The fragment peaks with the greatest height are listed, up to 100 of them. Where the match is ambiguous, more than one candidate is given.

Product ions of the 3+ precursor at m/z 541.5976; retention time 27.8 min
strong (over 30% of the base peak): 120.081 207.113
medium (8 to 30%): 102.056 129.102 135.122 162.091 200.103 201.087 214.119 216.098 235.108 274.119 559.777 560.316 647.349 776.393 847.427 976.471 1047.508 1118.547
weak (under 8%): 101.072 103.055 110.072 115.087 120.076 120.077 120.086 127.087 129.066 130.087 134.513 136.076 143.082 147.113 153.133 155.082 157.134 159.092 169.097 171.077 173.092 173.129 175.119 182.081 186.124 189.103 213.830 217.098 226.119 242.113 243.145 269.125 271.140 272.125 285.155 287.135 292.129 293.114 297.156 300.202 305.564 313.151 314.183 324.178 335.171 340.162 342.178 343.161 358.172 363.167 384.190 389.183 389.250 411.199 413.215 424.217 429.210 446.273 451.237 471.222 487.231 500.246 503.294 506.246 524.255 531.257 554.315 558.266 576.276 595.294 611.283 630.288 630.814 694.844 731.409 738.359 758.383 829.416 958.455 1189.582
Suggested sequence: FSGAAAAAEAESGGGGGKK
Reliability: secure
Competing matches: -
Formula: C67H107N21O26; Monoisotopic mass: 1621.7696 Da; Precursor error: +0.8 ppm; Order not fixed by the main ion series: G16-K18
Annotation: 120.081 = F immonium, 207.113 = a2, 847.427 = y10, 647.349 = y8, 1047.508 = y12, 976.471 = y11, 1118.547 = y13, 560.316 = y7, 776.393 = y9, 235.108 = b2, 102.056 = E immonium, 201.087 = internal-AE, 200.103 = internal-GAA, 129.102 = y1-H2O, 216.098 = internal-SGA, 214.119 = internal-AAA, 274.119 = b3-H2O, 559.777 = y13 2+, 271.140 = internal-GAAA, 143.082 = internal-AA, 503.294 = y6, 630.814 = y15 2+, 595.294 = y14 2+, 287.135 = internal-SGAA, 694.844 = y17 2+, 173.092 = internal-AE-CO, 272.125 = internal-AAE, 738.359 = y18 2+, 524.255 = y12 2+, 115.087 = internal-AA-CO, 217.098 = b2-H2O, 147.113 = y1, 1189.582 = y14, 129.066 = internal-GA, 446.273 = y5, 343.161 = internal-AAAE, 243.145 = internal-GGK, 186.124 = internal-GK, 958.455 = y11-H2O, 324.178 = y8 2+, 101.072 = internal-GA-CO, 758.383 = y9-H2O, 285.155 = internal-AAAA, 389.250 = y4, 576.276 = b7, 130.087 = y1-NH3, 558.266 = b7-H2O, 292.129 = b3, 424.217 = y10 2+, 335.171 = a4, 363.167 = b4, 487.231 = b6-H2O, 829.416 = y10-H2O

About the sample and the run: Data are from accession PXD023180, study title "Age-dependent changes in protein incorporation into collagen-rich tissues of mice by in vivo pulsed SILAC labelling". The sample analysed here came from Mus musculus. The sample: treatment: pulsed SILAC heavy lysine diet. enzyme=trypsin. The method of fragmentation was HCD.